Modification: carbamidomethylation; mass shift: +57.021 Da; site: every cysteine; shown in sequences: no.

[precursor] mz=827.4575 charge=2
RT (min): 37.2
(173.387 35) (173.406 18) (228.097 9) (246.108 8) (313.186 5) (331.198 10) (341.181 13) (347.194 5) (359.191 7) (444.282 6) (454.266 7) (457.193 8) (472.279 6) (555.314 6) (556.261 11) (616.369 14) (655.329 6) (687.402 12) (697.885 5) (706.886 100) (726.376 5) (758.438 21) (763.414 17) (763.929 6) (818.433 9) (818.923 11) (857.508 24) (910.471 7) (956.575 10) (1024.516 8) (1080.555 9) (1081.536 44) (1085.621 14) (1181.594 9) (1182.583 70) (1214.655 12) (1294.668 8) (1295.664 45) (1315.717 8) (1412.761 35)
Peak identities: 347.194 = y3, 616.369 = y6, 687.402 = y7, 758.438 = y8, 857.508 = y9, 956.575 = y10, 1085.621 = y11, 1214.655 = y12, 1315.717 = y13, 1412.761 = y14, 706.886 = y14++, 763.414 = y15++, 697.885 = y14-H2O++, 313.186 = internal AAGL, 457.193 = internal PTEE, 556.261 = internal PTEEV, 655.329 = internal PTEEVV
Proposed sequence: GAIPTEEVVAAGLVEAK
Certainty: very high, 99%
Modifications: none; Molecular formula: C73H124N18O25; Calculated monoisotopic mass: 1652.8985 Da; Error: +1.2 ppm; Intensity explained: 46%; Bonds covered: 11 of 16; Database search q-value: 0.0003; Source protein: Polyribonucleotide nucleotidyltransferase (pnp, A0A0D8FYI0); Position in protein: 213-229; Organism: Ferrimicrobium acidiphilum

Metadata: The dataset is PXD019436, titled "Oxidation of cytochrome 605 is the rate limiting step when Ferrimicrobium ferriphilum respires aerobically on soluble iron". The sample under study is from Ferrimicrobium acidiphilum DSM 19497. Recorded for this sample: run type: fraction series; strain: DSM 19497; material: cells; fraction: basic reverse phase fraction 07. Protease: trypsin. Measured on Orbitrap Fusion (HCD).